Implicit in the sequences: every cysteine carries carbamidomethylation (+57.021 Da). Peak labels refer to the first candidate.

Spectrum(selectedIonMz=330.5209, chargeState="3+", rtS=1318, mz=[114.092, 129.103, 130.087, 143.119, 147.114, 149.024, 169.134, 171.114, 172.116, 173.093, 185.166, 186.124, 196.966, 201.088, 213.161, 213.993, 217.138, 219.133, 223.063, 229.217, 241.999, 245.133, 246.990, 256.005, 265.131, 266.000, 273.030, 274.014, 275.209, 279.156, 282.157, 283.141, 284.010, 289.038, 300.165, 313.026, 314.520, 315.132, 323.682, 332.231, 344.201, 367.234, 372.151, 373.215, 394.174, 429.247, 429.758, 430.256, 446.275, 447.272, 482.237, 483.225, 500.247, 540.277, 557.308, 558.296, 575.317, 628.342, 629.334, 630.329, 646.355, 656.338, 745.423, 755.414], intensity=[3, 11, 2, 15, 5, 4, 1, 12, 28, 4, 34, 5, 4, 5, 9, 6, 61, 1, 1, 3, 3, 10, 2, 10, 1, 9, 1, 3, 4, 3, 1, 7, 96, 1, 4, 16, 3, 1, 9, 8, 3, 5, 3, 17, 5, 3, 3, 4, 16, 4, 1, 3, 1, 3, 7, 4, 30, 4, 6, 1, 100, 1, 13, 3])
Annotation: {"129.10": "y1-H2O", "130.09": "y1-NH3", "143.12": "int(VA-CO)", "147.11": "y1", "171.11": "int(VA)", "173.09": "int(AE-CO)", "185.17": "int(LV-CO)", "186.12": "int(GK)", "201.09": "int(AE)", "213.16": "int(LV)", "217.14": "a2", "245.13": "b2", "275.21": "y2", "279.16": "y5-H2O^2", "315.13": "int(AEN)", "323.68": "y6^2", "332.23": "y3", "344.20": "b3", "372.15": "int(AENG)", "373.22": "y7^2", "429.25": "y4-NH3", "429.76": "y8^2", "430.26": "y8^2 isotope", "446.28": "y4", "557.31": "y5-H2O", "558.30": "y5-NH3", "575.32": "y5", "628.34": "y6-H2O", "629.33": "y6-NH3", "646.36": "y6", "745.42": "y7"}
Peptide matches:
  MLVAENGKK - 0.99
Elemental formula: C42H76N12O13S
Precursor mass error: +3.3 ppm
Share of listed intensity explained: 64%
Backbone bonds with an ion: 8 of 8
Protein: Cyclin-D1-binding protein 1 (CCNDBP1, O95273)
Location: 260-268
Order not shown by the fragments: none

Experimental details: Organism: Homo sapiens. Cleaved with trypsin. The spectra were recorded with HCD fragmentation.